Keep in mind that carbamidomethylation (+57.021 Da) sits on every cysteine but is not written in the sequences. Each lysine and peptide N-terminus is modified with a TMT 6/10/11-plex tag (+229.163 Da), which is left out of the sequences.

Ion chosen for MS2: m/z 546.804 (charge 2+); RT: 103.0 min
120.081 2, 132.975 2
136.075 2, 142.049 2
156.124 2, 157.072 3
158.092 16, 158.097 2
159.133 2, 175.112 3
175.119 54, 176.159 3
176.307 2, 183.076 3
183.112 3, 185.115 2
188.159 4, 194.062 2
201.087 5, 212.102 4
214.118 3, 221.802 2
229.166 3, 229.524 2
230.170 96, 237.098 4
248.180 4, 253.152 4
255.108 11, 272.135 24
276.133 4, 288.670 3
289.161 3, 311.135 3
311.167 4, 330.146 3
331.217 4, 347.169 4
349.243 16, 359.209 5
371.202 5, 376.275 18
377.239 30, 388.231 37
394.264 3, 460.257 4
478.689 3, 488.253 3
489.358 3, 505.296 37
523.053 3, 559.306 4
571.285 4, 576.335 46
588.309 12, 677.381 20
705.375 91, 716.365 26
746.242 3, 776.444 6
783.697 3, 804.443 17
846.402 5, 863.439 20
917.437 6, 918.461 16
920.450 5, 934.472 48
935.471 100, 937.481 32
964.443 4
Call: FQAEVNR
Match probability: 0.99
Next best: none in contention
Chemical formula: C45[13C]4H78N13[15N]O14; Monoisotopic mass: 1091.5926 Da; Cleavages seen: 6 of 6; Source protein: Endoplasmin (HSP90B1, P14625); Organism: Homo sapiens
Peaks accounted for: 120.081 is imm F, 158.092 is y1-NH3, 175.119 is y1, 183.076 is int. AE-H2O, 201.087 is int. AE, 214.118 is int. VN, 230.170 is intact tag, 272.135 is y2-NH3, 289.161 is y2, 349.243 is a1, 371.202 is y3-NH3, 377.239 is b1, 388.231 is y3, 505.296 is b2, 559.306 is b3-NH3, 571.285 is y5-NH3, 576.335 is b3, 588.309 is y5, 677.381 is a4, 705.375 is b4, 716.365 is y6, 776.444 is a5, 804.443 is b5

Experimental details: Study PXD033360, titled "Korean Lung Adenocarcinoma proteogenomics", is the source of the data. Organism of origin: Homo sapiens. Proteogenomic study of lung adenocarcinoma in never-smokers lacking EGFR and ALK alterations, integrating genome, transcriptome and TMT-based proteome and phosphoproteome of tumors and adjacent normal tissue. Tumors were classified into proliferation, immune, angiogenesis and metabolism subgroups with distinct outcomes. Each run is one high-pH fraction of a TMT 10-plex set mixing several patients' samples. Recorded for this sample: material: lung tissue; clinical group: never-smoker lung adenocarcinoma without EGFR or ALK alteration; extract: tryptic peptides, high-pH reversed-phase fraction, global proteome; fraction: 15. The enzyme used for digestion was trypsin. For these measurements the instrument was Q Exactive and fragmentation was done by HCD.